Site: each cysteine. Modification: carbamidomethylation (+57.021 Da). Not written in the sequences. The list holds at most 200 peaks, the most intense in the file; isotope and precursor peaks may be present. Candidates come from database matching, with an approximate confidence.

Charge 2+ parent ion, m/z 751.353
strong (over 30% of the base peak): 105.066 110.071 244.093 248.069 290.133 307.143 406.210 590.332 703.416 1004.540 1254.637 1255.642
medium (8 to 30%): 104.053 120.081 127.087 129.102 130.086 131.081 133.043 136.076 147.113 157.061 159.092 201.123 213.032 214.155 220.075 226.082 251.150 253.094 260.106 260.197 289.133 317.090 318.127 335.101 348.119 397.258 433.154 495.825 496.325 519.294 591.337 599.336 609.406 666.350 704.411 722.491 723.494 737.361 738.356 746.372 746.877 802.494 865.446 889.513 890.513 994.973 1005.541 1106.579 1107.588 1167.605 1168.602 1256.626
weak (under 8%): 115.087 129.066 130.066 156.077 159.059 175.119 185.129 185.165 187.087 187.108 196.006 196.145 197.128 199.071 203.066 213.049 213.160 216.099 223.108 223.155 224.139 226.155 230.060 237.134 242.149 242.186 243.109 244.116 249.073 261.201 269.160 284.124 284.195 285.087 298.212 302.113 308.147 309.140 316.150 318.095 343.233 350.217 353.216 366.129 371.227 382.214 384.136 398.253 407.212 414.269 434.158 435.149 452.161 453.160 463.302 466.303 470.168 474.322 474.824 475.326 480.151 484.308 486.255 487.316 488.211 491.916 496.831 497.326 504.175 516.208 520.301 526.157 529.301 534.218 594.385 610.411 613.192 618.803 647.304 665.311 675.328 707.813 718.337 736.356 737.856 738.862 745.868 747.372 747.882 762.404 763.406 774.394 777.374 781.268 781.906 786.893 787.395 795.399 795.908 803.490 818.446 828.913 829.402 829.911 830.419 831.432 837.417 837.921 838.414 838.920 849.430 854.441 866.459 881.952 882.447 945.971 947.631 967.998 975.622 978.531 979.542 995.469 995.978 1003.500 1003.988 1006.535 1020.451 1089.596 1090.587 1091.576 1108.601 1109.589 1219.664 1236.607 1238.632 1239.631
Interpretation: SCSYDSVLALVCK
Confidence in the match: 99%
Mods: only the fixed ones
Molecular formula: C63H104N16O22S2
Share of listed intensity explained: 43%
Protein: Epidermal growth factor receptor kinase substrate 8 (EPS8, Q12929)
Protein positions: 142-154
Organism: Homo sapiens
Measured neutral mass: 1500.691 Da
Order not shown by the fragments: S1-C2, S6-V7
Marked peaks:
- 248.069: b2
- 307.143: y2
- 1254.637: y11
- 703.416: y6
- 406.210: y3
- 590.332: y5
- 1004.540: y9
- 1255.642: y11+i
- 519.294: y4
- 220.075: a2
- 317.090: b3-H2O
- 889.513: y8
- 147.113: y1
- 335.101: b3
- 1005.541: y9+i
- 1167.605: y10
- 129.102: y1-H2O
- 130.086: y1-NH3
- 890.513: y8+i
- 133.043: imm(C(cam))
- 591.337: y5+i
- 260.106: int(VC)
- 136.076: imm(Y)
- 1168.602: y10+i
- 289.133: y2-H2O
- 348.119: int(SYD-H2O)
- 185.165: int(VL-CO)
- 366.129: int(SYD)
- 308.147: y2+i
- 185.129: int(LA)
- 480.151: b4-H2O
- 249.073: b2+i
- 613.192: b5
- 526.157: int(CSYD)
- 371.227: int(SVLA)
- 1006.535: y9+2i
- 520.301: y4+i
- 298.212: int(LAL)
- 187.108: int(SV)
- 407.212: y3+i
- 453.160: int(SYDS)
- 213.160: int(VL)
- 230.060: b2-H2O
- 284.195: int(VLA)
- 318.095: b3-H2O+i
- 203.066: int(DS)

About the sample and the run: The material is from Homo sapiens. Sample conditions: strain: LoVo. The peptide ions were fragmented by HCD.